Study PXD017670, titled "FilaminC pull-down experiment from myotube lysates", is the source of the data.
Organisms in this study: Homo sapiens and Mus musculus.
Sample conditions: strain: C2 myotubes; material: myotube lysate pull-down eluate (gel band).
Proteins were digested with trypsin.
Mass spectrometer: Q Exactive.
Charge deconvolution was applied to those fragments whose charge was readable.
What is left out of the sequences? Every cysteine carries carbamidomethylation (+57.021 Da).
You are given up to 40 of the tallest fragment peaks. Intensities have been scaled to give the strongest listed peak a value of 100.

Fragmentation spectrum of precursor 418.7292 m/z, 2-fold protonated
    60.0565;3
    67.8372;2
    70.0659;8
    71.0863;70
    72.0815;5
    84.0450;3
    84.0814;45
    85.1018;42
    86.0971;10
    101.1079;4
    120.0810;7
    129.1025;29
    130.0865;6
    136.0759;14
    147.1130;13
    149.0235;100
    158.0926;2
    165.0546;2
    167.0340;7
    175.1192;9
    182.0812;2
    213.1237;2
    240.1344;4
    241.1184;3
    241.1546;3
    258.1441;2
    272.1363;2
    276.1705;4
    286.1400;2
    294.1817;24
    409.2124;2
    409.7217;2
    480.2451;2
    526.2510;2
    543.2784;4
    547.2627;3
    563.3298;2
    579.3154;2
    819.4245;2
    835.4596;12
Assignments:
ion	m/z
y1	147.1130
y2	294.1817
y3	409.2124
y4	480.2451
y5	579.3154
b2	258.1441
b5	543.2784
y1-H2O	129.1025
y1-NH3	130.0865
y2-H2O	276.1705
b2-H2O	240.1344
b2-NH3	241.1184
b5-NH3	526.2510
a1	101.1079
precursor-H2O²⁺	409.7217
imm. V	72.0815
imm. E-H2O	84.0450
imm. K-NH3	84.0814
imm. F	120.0810
Sequence: KEVADFK
Est. probability: 99%
Alternatives: none
Mass error: -0.1 ppm
Backbone bonds with an ion: 5 of 6
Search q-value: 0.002
Measured neutral mass: 835.444 Da
Peptide ends: one end was not made by the enzyme